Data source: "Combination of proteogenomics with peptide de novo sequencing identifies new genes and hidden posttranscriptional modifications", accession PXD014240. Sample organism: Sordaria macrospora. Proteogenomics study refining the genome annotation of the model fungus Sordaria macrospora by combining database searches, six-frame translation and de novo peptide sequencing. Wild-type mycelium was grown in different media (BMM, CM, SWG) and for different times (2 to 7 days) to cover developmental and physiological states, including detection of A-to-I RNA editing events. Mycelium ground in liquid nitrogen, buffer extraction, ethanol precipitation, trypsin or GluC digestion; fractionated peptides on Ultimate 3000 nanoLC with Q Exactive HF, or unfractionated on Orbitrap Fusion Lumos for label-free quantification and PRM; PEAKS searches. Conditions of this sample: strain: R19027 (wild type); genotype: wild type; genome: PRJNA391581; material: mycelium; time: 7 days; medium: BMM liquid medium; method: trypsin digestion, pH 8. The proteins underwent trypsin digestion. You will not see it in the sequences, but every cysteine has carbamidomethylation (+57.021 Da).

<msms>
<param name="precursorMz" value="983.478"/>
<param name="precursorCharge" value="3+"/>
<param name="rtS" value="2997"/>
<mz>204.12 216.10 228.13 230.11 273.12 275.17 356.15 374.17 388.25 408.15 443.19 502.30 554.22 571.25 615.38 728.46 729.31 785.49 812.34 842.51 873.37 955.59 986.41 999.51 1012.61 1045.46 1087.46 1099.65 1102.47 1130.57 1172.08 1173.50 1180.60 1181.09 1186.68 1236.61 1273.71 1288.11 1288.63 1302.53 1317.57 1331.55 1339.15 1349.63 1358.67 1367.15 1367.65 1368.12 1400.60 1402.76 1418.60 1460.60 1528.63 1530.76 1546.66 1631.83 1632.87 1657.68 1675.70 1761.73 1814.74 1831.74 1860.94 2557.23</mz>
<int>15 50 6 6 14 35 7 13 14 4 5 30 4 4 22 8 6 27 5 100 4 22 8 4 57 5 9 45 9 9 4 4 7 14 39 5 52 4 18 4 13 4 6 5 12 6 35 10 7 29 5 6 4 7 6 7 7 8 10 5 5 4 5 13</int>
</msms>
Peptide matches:
1. SQGTSQTSSSHTQTQESSSGLGGLLNIAGK [99%]
Modifications: none
Formula: C118H198N38O50
Theoretical neutral mass: 2947.4119 Da
Share of listed intensity explained: 78%
Cleavages seen: 21 of 29
Taxon: Sordaria macrospora
Observed mass: 2947.412 Da
Ions assigned: y3 = 275.17, y4 = 388.25, y5 = 502.30, y6 = 615.38, y7 = 728.46, y8 = 785.49, y9 = 842.51, y10 = 955.59, y11 = 1012.61, y12 = 1099.65, y13 = 1186.68, y14 = 1273.71, y15 = 1402.76, y17 = 1631.83, y19 = 1860.94, y20²⁺ = 999.51, y24²⁺ = 1180.60, y26²⁺ = 1288.11, y28²⁺ = 1367.15, b2 = 216.10, b3 = 273.12, b4 = 374.17, b13 = 1317.57, b14 = 1418.60, b15 = 1546.66, b16 = 1675.70, y24-NH3²⁺ = 1172.08, y26-H2O = 2557.23, y28-NH3²⁺ = 1358.67, b4-H2O = 356.15, b5-H2O = 443.19, b6-H2O = 571.25, b14-H2O = 1400.60, b16-H2O = 1657.68, b17-NH3²⁺ = 873.37, b18-H2O = 1831.74, b21-NH3²⁺ = 1045.46, b23-NH3²⁺ = 1102.47, internal LN = 228.13, internal QT = 230.11